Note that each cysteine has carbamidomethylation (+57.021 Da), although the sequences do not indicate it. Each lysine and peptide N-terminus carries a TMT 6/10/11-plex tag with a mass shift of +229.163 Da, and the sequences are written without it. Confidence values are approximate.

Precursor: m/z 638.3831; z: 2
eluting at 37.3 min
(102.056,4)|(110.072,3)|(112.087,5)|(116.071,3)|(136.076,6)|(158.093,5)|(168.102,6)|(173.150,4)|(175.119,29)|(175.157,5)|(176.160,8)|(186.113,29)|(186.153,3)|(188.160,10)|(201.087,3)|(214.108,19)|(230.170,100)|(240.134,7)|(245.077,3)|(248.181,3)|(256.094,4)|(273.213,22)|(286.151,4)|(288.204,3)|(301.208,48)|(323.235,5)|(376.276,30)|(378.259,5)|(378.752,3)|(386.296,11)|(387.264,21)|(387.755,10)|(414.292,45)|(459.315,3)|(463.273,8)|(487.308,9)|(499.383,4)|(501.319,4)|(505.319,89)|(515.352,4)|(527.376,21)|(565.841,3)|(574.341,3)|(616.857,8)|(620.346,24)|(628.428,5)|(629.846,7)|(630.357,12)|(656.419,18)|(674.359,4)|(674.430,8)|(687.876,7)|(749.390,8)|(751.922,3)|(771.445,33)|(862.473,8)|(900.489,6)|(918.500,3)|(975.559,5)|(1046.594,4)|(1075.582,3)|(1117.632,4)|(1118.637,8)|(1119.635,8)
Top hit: ALLEN[+0.9840]EK (confidence 99%)
Molecular formula: C51[13C]8H100N10[15N]2O18; Calculated mass: 1274.7488 Da; Mass error: +2.3 ppm; Protein match: Moesin (Msn, P26041); Species: Mus musculus
Matched peaks:
- immonium E, 102.056
- tag ion, 230.170
- internal EN[+0.9840], 245.077
- a1, 273.213
- b1, 301.208
- y1, 376.276
- a2, 386.296
- b2, 414.292
- y2-H2O, 487.308
- a3, 499.383
- y2, 505.319
- b3, 527.376
- y3, 620.346
- a4, 628.428
- b4, 656.419
- y4, 749.390
- b5, 771.445
- y5, 862.473
- b6, 900.489
- y6, 975.559

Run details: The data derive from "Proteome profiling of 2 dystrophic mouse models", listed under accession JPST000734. Sample origin: Mus musculus. Digestion enzyme: trypsin. Instrument: Q Exactive; fragmentation: HCD.